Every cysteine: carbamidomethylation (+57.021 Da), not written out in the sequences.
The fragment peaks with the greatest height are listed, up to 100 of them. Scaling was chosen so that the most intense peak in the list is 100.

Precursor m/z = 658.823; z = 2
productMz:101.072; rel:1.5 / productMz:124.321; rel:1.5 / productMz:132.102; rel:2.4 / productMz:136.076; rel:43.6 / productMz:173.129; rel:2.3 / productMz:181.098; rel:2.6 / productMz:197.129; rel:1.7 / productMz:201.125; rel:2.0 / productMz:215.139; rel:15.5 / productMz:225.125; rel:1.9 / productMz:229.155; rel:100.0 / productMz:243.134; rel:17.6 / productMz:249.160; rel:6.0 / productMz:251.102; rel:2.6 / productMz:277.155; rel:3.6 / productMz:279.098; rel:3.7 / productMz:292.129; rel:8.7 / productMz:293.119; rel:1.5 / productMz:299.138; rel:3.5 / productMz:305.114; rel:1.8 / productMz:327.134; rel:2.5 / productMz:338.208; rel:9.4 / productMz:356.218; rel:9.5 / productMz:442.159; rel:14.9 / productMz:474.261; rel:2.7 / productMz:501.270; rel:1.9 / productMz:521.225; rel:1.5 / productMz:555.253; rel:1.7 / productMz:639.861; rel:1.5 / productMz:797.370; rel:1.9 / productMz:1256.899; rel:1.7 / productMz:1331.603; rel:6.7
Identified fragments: 132.102 is y1 +L | 229.155 is y2 +P | 243.134 is b2 +EL | 356.218 is b3 +L | 797.370 is b6 +YYD | 225.125 is b2-H2O | 338.208 is b3-H2O | 501.270 is b4-H2O | 215.139 is a2 | 249.160 is internal LY-CO | 251.102 is internal YD-CO | 277.155 is internal LY | 279.098 is internal YD | 292.129 is internal YQ | 299.138 is internal YY-CO | 327.134 is internal YY | 442.159 is internal YYD | 101.072 is imm. Q | 136.076 is imm. Y
Candidate: ELLYYDYQPL
Conf.: 99%
Mods: none
Theoretical neutral mass: 1315.6336 Da
Share of listed intensity explained: 90%
Bonds covered: 5 of 9
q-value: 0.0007
Specificity: one end was not made by the enzyme

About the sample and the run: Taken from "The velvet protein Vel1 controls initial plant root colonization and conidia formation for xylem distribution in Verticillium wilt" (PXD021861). Sampled organism(s): Verticillium dahliae JR2. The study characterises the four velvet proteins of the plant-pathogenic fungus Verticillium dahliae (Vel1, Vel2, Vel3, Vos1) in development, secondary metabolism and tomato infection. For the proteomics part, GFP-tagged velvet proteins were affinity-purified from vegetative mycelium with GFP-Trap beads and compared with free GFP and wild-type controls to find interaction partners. Recorded for this sample: strain: JR2; material: mycelium; medium: potato dextrose medium; time: 72 h growth; extract: GFP-Trap affinity pull-down. The peptides result from digestion with trypsin. Instrument used: Q Exactive HF. Processing: isotope clusters collapsed and converted to charge 1; other peaks left as measured.